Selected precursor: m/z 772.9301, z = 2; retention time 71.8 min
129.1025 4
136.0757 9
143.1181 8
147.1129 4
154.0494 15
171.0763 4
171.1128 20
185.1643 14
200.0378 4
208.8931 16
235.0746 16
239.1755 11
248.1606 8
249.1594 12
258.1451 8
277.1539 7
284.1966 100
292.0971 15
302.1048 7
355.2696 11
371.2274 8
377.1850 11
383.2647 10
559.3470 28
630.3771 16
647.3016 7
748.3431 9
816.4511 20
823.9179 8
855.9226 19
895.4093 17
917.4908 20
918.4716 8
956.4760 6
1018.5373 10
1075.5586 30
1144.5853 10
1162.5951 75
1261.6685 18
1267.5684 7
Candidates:
1. GLLVSGTTGEAPTLTK | 0.99
Modifications: none; Molecular formula: C67H117N17O24; Calculated monoisotopic mass: 1543.8457 Da; Error: -0.1 ppm; Matched intensity: 62%; Cleavages seen: 11 of 15; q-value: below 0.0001; Protein: 4-hydroxy-tetrahydrodipicolinate synthase (dapA, A0A3S6QPS5); Organism: Liquorilactobacillus hordei; Neutral mass: 1543.846 Da; Stretches of unproven order: G1-L2, G9-E10, P12-L14
Annotated peaks: y1-H2O = 129.1025, a2 = 143.1181, y1 = 147.1129, b2 = 171.1128, y2 = 248.1606, b3 = 284.1966, a4 = 355.2696, b4 = 383.2647, y5 = 559.3470, y6 = 630.3771, y8 = 816.4511, y9 = 917.4908, y10 = 1018.5373, y11 = 1075.5586, y12-H2O = 1144.5853, y12 = 1162.5951, y13 = 1261.6685

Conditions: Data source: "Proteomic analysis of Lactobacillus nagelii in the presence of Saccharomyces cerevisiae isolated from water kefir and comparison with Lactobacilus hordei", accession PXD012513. Sample details: organism: Liquorilactobacillus hordei; strain: TMW 1.1822; material: whole culture cells; treatment: none (single culture); time: 10 hour; medium: water kefir medium. The proteins were cleaved with trypsin. Mass spectrometer Q Exactive HF, fragmentation HCD.